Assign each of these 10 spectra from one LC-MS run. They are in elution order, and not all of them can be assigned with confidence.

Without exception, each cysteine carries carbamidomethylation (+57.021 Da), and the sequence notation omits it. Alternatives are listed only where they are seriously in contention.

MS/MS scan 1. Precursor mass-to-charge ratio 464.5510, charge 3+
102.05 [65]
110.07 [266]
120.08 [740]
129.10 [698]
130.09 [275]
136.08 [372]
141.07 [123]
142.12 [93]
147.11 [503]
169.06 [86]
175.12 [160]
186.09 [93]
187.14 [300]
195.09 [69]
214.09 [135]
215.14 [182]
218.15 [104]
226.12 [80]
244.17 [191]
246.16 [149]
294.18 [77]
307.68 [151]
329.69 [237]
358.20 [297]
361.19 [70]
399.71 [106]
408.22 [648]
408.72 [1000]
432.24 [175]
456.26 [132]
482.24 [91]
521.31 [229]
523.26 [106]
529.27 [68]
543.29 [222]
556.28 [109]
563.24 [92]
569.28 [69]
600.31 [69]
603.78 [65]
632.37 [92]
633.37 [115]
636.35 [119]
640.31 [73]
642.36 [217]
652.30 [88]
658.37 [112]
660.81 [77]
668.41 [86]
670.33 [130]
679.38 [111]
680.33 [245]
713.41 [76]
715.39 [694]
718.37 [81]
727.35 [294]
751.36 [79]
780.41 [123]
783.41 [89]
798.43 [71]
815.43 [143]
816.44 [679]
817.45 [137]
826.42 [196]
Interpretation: ANNEHVGNFYAR
Confidence: good
Modifications: none
Explained intensity: 23%
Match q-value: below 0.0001
Fragment ions: 102.05: imm. E, 110.07: imm. H, 120.08: imm. F, 136.08: imm. Y, 169.06: b2-NH3, 175.12: y1, 186.09: b2, 246.16: y2, 482.24: y8++, 556.28: y4, 603.78: y10++, 660.81: y11++, 670.33: y5, 727.35: y6, 826.42: y7
Another precursor seems to contribute: ITRGDVAGTDYPK (3+), giving 147.11: y1, 215.14: b2, 244.17: y2, 543.29: b5, 642.36: b6, 680.33: y6, 751.36: y7

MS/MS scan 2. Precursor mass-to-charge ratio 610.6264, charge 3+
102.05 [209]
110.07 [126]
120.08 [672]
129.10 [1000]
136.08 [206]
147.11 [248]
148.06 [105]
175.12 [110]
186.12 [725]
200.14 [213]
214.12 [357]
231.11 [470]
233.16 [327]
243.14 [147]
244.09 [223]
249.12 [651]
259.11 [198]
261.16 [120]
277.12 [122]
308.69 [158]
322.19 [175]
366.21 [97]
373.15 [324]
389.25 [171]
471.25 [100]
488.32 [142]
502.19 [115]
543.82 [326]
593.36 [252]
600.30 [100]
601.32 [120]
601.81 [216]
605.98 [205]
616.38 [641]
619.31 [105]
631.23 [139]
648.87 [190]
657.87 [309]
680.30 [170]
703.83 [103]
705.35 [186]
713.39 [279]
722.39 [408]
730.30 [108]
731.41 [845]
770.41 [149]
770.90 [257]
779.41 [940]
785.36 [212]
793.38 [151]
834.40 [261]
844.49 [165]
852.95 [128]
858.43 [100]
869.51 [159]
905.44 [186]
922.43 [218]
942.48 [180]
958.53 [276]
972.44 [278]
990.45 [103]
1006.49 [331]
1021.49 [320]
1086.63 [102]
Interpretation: FLYGNSESQVTEDGKR
Confidence: good
Modifications: none
Explained intensity: 13%
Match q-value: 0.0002
Fragment ions: 102.05: imm. E, 120.08: imm. F, 136.08: imm. Y, 175.12: y1, 233.16: a2, 261.16: b2, 703.83: y13++, 705.35: y6, 785.36: y14++
Another precursor seems to contribute: NVTAGASPM[Oxidation]DIK (2+), giving 147.11: y1, 214.12: b2, 619.31: y5, 834.40: y8, 905.44: y9, 1006.49: y10

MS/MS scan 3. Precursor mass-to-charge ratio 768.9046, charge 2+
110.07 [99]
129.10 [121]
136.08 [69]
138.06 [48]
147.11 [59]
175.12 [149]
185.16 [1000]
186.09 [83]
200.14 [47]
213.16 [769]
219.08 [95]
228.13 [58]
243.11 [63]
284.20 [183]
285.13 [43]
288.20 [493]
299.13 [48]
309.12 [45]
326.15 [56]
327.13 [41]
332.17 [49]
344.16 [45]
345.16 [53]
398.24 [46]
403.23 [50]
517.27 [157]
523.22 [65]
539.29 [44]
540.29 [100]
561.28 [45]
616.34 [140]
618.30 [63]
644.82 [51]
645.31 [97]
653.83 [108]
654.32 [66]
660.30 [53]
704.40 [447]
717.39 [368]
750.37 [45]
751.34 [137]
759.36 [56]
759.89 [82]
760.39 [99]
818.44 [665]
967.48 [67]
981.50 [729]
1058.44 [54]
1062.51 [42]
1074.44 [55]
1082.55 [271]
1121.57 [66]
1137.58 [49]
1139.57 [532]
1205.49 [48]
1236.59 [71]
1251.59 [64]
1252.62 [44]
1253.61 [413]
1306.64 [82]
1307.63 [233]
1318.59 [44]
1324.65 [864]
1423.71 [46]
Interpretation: IVANGTYTTVNDIR
Confidence: firm
Modifications: none
Explained intensity: 76%
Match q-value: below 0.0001
Fragment ions: 136.08: imm. Y, 175.12: y1, 185.16: a2, 186.09: internal-AN, 213.16: b2, 243.11: internal-ANG, 284.20: b3, 288.20: y2, 344.16: internal-ANGT, 398.24: b4, 403.23: y3, 517.27: y4, 539.29: b6-NH3, 561.28: y10-H2O++, 616.34: y5, 618.30: y11-H2O++, 653.83: y12-H2O++, 654.32: y12-NH3++, 717.39: y6, 760.39: parent-NH3++, 818.44: y7, 981.50: y8, 1082.55: y9, 1121.57: y10-H2O, 1139.57: y10, 1236.59: y11-NH3, 1253.61: y11, 1306.64: y12-H2O, 1307.63: y12-NH3, 1324.65: y12, 1423.71: y13

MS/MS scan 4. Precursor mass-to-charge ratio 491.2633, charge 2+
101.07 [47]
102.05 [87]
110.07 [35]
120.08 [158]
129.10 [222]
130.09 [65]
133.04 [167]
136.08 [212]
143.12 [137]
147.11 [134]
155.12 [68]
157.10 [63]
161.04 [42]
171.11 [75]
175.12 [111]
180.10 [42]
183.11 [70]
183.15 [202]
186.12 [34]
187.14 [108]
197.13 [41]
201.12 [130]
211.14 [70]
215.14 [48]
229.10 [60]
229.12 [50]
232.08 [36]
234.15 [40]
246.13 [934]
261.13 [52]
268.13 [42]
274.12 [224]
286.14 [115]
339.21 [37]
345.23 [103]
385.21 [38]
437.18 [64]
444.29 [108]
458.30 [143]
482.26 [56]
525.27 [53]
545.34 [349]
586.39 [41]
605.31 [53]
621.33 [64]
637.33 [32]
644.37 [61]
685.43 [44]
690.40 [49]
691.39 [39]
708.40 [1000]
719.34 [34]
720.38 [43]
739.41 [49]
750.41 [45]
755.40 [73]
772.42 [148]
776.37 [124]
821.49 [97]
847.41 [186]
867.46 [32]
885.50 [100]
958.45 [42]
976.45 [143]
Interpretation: CLYTVGIR
Confidence: firm
Modifications: only the fixed ones
Explained intensity: 53%
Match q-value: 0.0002
Fragment ions: 133.04: a1, 136.08: imm. Y, 143.12: internal-GI-CO, 171.11: internal-GI, 175.12: y1, 183.11: internal-TV-H2O, 201.12: internal-TV, 246.13: a2, 274.12: b2, 345.23: y3, 437.18: b3, 444.29: y4, 482.26: parent-H2O++, 545.34: y5, 690.40: y6-H2O, 708.40: y6, 821.49: y7
Another precursor seems to contribute: VGLDIEAGNFSHSK (3+), giving 147.11: y1, 157.10: b2, 234.15: y2, 385.21: b4, 605.31: y5, 719.34: y6, 755.40: b8, 776.37: y7, 847.41: y8, 976.45: y9

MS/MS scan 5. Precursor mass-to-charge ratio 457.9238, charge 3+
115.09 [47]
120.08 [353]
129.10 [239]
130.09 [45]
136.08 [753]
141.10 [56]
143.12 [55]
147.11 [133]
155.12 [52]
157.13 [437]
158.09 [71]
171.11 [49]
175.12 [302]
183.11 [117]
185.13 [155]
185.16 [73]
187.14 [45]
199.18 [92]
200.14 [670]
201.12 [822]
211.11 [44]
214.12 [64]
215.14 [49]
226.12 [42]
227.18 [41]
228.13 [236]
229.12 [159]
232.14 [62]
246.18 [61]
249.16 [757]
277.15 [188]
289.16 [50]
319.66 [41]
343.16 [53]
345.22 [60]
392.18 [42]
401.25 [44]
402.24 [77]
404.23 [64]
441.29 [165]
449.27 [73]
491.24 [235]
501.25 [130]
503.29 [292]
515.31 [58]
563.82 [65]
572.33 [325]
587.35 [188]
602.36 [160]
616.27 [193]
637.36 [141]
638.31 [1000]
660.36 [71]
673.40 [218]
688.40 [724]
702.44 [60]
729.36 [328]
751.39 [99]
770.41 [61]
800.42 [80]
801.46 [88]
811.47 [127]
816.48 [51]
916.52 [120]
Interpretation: DINLDKAVTLNR
Confidence: firm
Modifications: none
Explained intensity: 25%
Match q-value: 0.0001
Fragment ions: 158.09: y1-NH3, 175.12: y1, 201.12: a2, 211.11: b2-H2O, 229.12: b2, 289.16: y2, 343.16: b3, 401.25: y7++, 402.24: y3, 503.29: y4, 515.31: y9++, 563.82: y10-NH3++, 572.33: y10++, 602.36: y5, 673.40: y6, 770.41: b7, 916.52: y8

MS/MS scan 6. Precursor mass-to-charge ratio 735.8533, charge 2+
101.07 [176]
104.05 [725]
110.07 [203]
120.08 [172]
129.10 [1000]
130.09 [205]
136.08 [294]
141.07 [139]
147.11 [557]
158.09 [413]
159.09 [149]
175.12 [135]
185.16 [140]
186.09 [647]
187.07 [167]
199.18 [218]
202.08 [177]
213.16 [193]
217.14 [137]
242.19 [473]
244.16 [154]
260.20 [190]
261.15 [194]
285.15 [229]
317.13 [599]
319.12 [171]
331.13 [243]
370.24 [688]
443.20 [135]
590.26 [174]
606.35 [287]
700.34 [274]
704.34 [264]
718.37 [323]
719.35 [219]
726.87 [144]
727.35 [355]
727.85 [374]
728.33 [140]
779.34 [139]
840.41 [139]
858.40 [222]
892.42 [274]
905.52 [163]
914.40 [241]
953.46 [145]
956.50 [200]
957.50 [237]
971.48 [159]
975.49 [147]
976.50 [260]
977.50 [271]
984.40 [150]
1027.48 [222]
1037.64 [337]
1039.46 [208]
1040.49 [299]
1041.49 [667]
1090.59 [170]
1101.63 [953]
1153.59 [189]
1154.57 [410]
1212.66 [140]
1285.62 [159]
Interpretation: SNEIIFYQDGER
Confidence: good
Modifications: none
Explained intensity: 12%
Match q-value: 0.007
Fragment ions: 101.07: imm. Q, 120.08: imm. F, 136.08: imm. Y, 158.09: y1-NH3, 175.12: y1, 202.08: b2, 331.13: b3, 914.40: y7, 1027.48: y8

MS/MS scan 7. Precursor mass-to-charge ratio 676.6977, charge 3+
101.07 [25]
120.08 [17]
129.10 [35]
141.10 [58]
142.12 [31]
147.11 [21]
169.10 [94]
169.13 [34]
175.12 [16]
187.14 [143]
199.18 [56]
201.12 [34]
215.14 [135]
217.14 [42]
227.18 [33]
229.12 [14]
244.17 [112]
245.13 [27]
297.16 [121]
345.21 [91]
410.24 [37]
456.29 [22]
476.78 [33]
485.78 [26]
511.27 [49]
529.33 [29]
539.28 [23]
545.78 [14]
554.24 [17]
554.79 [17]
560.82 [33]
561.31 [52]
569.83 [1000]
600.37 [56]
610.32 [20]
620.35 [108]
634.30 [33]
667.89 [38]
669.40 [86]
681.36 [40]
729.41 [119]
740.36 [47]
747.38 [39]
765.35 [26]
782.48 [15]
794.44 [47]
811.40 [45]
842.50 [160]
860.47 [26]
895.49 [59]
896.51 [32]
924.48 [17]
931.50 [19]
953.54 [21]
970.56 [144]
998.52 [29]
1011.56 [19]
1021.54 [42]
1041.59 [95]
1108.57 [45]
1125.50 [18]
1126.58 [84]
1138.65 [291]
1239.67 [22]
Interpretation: NIKELEGVDVAILCTPTR
Confidence: good
Modifications: only the fixed ones
Explained intensity: 4%
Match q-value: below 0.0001
Fragment ions: 175.12: y1, 634.30: y5, 747.38: y6, 860.47: y7, 931.50: y8, 998.52: b9
Another precursor seems to contribute: ITPAQLEAAITPK (2+), giving 147.11: y1, 215.14: b2, 244.17: y2, 345.21: y3, 529.33: y5, 600.37: y6, 729.41: y7, 842.50: y8, 895.49: b9, 970.56: y9, 1041.59: y10, 1138.65: y11

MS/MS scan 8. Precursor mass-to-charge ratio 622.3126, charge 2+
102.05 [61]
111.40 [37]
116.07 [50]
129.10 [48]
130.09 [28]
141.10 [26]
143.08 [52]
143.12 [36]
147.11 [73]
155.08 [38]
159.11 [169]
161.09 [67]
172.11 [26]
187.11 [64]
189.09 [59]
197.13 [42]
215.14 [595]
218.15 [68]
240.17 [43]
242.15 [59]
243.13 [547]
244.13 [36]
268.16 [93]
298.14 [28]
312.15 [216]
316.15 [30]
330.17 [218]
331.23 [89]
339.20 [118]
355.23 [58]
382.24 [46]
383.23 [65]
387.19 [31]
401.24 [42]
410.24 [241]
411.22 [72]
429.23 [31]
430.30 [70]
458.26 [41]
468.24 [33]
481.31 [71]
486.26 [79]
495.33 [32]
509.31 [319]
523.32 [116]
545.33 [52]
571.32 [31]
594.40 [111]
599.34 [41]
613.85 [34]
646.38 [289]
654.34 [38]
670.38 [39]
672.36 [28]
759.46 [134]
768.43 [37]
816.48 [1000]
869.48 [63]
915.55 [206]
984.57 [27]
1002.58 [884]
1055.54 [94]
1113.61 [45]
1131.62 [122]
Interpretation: STGETFFDLVK
Confidence: good
Modifications: none
Explained intensity: 7%
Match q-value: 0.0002
Fragment ions: 102.05: imm. E, 129.10: y1-H2O, 130.09: y1-NH3, 147.11: y1, 161.09: a2, 189.09: b2, 768.43: y6, 869.48: y7, 1055.54: y9

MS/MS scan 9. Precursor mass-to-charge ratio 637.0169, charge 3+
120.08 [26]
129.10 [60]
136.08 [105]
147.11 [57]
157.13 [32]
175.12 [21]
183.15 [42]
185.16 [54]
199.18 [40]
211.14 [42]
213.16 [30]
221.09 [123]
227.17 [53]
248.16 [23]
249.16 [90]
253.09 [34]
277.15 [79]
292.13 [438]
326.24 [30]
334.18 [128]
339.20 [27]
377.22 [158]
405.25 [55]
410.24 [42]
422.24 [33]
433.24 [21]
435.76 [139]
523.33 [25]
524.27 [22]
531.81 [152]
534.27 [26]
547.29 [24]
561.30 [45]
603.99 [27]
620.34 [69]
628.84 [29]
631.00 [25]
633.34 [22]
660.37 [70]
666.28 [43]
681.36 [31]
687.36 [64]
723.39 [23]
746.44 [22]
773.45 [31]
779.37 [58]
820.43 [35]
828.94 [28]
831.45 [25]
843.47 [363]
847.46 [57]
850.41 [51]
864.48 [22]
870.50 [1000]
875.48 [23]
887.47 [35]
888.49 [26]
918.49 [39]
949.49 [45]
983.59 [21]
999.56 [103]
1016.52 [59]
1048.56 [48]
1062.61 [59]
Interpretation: VGIGHGNLAAMLLREETK
Confidence: tentative
Fragment ions: 129.10: a2, 147.11: y1, 248.16: y2, 435.76: y7-H2O++, 547.29: y15+++, 603.99: y17+++, 723.39: y13++, 820.43: y15++, 831.45: b16++, 870.50: y7-H2O
Another precursor seems to contribute: YGAIPIVGDLTR (2+), giving 175.12: y1, 221.09: b2, 292.13: b3, 561.30: y5, 660.37: y6, 773.45: y7, 983.59: y9

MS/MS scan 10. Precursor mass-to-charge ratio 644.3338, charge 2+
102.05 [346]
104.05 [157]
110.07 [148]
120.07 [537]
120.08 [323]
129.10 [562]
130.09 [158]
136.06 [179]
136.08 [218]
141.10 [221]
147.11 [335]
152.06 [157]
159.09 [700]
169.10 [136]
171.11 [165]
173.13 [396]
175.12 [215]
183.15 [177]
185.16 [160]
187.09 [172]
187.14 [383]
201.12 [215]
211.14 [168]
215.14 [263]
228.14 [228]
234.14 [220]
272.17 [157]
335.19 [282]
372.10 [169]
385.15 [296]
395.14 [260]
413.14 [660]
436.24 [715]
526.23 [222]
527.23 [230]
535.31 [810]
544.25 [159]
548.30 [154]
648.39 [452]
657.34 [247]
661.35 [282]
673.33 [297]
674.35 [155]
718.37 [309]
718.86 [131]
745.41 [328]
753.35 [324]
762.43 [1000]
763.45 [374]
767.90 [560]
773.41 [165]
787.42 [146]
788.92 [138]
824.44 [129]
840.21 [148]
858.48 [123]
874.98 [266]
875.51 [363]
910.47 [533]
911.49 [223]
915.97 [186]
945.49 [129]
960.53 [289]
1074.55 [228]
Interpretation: [Gln->pyro-Glu]-QDWLNIVTTSK
Confidence: firm
Modifications: cyclisation to pyroglutamate on the N-terminus
Explained intensity: 42%
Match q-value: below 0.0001
Fragment ions: 129.10: y1-H2O, 130.09: y1-NH3, 147.11: y1, 159.09: imm. W, 234.14: y2, 335.19: y3, 385.15: a3, 395.14: b3-H2O, 413.14: b3, 436.24: y4, 526.23: b4, 535.31: y5, 648.39: y6, 745.41: y7-NH3, 753.35: b6, 762.43: y7, 858.48: y8-NH3, 875.51: y8

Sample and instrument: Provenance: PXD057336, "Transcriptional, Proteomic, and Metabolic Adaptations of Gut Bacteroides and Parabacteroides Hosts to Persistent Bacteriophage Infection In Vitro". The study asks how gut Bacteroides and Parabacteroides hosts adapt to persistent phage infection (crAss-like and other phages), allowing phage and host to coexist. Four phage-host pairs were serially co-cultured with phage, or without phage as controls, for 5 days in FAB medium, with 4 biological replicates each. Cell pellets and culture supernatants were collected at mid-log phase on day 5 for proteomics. The peptides come from proteins digested with trypsin. How were the spectra acquired? On Orbitrap Exploris 480, using HCD.